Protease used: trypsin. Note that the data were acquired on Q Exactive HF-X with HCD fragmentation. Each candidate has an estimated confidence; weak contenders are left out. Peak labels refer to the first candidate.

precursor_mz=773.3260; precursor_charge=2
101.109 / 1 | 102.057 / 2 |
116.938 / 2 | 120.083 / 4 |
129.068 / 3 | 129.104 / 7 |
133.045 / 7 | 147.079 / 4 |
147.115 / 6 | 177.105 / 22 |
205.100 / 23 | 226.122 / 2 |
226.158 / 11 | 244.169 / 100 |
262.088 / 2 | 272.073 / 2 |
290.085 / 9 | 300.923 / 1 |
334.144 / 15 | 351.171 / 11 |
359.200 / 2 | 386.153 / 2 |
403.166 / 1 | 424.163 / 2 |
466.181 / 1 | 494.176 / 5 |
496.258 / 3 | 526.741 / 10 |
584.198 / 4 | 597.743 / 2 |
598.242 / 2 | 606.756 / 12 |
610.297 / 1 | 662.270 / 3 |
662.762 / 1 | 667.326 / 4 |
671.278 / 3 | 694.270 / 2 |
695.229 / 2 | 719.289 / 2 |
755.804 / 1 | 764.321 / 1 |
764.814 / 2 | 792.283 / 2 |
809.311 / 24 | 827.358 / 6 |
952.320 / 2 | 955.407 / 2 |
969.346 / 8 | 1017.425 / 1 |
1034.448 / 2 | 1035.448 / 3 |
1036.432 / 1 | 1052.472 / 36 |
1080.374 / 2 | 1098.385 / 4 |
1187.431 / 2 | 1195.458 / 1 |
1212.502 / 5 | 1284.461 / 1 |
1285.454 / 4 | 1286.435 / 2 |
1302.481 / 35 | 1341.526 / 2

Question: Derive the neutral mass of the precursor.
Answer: Neutral mass: 1544.637 Da; formula: (m/z − 1.00728) × 2.

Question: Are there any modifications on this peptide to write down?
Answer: Reportable modification: yes; carbamidomethylation on C4 and carbamidomethylation on C7.

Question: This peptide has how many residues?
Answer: 13 residues in total.

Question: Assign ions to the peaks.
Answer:
y1: 147.115
y2: 244.169
y3: 359.200
y4: 496.258
y5: 610.297
y6: 667.326
y7: 827.358
y9: 1052.472
y9++: 526.741
y10: 1212.502
y10++: 606.756
y11++: 671.278
b2: 205.100
b3: 334.144
b4: 494.176
b6: 719.289
b11: 1302.481
y1-H2O: 129.104
y2-H2O: 226.158
y9-NH3: 1035.448
y10-NH3++: 598.242
y11-H2O++: 662.270
y11-NH3++: 662.762
b11-H2O: 1284.461
b11-NH3: 1285.454
a2: 177.105
a4: 466.181
prec-H2O++: 764.321
prec-NH3++: 764.814
internal PQ: 226.122
internal EC[+57.0215]-CO: 262.088
internal EC[+57.0215]-H2O: 272.073
internal EC[+57.0215]: 290.085
internal C[+57.0215]PQ: 386.153
internal GNHD: 424.163
imm K: 101.109
imm E: 102.057
imm F: 120.083
imm C(cam): 133.045

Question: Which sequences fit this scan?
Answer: GFEC[+57.0215]PQC[+57.0215]GNHDPK, 0.99

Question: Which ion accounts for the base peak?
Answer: m/z 244.169 is due to y2, that is, the last 2 residues (PK), charge 1+.

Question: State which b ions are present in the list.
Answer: b2, b3, b4, b6 and b11.

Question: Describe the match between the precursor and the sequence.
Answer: Expected m/z 773.3141; deviation +15.4 ppm.

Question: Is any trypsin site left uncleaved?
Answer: No missed sites.